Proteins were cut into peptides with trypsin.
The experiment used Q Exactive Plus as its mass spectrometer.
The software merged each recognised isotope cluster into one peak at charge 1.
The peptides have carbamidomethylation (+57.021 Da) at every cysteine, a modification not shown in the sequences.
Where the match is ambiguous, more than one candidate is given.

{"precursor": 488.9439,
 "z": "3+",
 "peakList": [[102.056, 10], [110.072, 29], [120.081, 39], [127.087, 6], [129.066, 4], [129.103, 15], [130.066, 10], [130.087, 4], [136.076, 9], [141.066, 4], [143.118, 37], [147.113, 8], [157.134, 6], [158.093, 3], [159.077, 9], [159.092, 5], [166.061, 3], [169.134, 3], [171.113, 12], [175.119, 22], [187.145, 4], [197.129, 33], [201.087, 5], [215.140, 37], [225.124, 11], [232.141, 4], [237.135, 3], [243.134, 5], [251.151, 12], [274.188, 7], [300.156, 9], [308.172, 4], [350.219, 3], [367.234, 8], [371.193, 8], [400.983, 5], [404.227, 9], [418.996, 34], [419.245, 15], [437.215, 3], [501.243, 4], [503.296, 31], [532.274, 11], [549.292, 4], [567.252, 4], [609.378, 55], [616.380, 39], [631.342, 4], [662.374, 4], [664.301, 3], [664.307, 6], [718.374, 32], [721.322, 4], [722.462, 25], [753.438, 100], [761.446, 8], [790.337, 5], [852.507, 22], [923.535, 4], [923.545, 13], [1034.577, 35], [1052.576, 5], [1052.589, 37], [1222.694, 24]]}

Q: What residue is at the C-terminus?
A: Arginine [R].

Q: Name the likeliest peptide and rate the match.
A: ELGIEAVHLVQTR, near certain, 99%

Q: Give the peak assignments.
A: 102.056 a1 | 110.072 H immonium | 143.118 LG-CO internal | 158.093 y1-NH3 | 171.113 LG internal | 175.119 y1 | 201.087 EA internal | 215.140 a2 | 225.124 b2-H2O | 237.135 VH internal | 243.134 b2 | 251.151 HL internal | 300.156 b3 | 308.172 AVH internal | 350.219 VHL internal | 371.193 GIEA internal | 404.227 y3 | 437.215 EAVH internal | 503.296 y4 | 616.380 y5 | 753.438 y6 | 852.507 y7 | 923.545 y8 | 1034.577 y9-H2O | 1052.589 y9 | 1222.694 y11

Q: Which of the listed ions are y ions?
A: y1, y3, y4, y5, y6, y7, y8, y9 and y11.